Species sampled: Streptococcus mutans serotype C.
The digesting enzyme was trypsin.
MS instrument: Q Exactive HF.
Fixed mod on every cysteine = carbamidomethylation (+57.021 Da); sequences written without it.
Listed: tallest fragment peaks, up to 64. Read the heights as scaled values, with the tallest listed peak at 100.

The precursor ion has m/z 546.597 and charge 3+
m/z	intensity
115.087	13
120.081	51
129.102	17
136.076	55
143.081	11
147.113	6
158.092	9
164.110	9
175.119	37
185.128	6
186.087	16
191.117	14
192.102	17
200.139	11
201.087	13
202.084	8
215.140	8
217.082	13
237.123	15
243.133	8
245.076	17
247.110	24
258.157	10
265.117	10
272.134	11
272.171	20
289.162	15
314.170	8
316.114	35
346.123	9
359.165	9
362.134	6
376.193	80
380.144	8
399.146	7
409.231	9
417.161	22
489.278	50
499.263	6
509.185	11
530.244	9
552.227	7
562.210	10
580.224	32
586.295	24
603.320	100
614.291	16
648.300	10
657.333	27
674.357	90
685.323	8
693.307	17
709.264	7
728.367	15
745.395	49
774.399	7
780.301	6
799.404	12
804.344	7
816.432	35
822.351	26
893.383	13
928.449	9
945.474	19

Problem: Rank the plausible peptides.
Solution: YTDEAIEAAANLSNR (confidence 99%)

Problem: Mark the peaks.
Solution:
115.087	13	internal AA-CO
120.081	51	unknown
129.102	17	unknown
136.076	55	imm(Y)
143.081	11	internal AA
147.113	6	unknown
158.092	9	y1-NH3
164.110	9	unknown
175.119	37	y1
185.128	6	internal AI
186.087	16	internal AN
191.117	14	unknown
192.102	17	unknown
200.139	11	unknown
201.087	13	internal EA
202.084	8	internal SN
215.140	8	internal IE-CO
217.082	13	internal TD
237.123	15	a2
243.133	8	internal IE
245.076	17	internal DE
247.110	24	b2-H2O
258.157	10	unknown
265.117	10	b2
272.134	11	y2-NH3
272.171	20	unknown
289.162	15	y2
314.170	8	internal EAI
316.114	35	internal DEA
346.123	9	internal TDE
359.165	9	y3-NH3
362.134	6	b3-H2O
376.193	80	y3
380.144	8	b3
399.146	7	unknown
409.231	9	unknown
417.161	22	internal TDEA
489.278	50	y4
499.263	6	unknown
509.185	11	b4
530.244	9	unknown
552.227	7	a5
562.210	10	b5-H2O
580.224	32	b5
586.295	24	y5-NH3
603.320	100	y5
614.291	16	unknown
648.300	10	unknown
657.333	27	y6-NH3
674.357	90	y6
685.323	8	unknown
693.307	17	b6
709.264	7	unknown
728.367	15	y7-NH3
745.395	49	y7
774.399	7	unknown
780.301	6	unknown
799.404	12	y8-NH3
804.344	7	b7-H2O
816.432	35	y8
822.351	26	b7
893.383	13	b8
928.449	9	y9-NH3
945.474	19	y9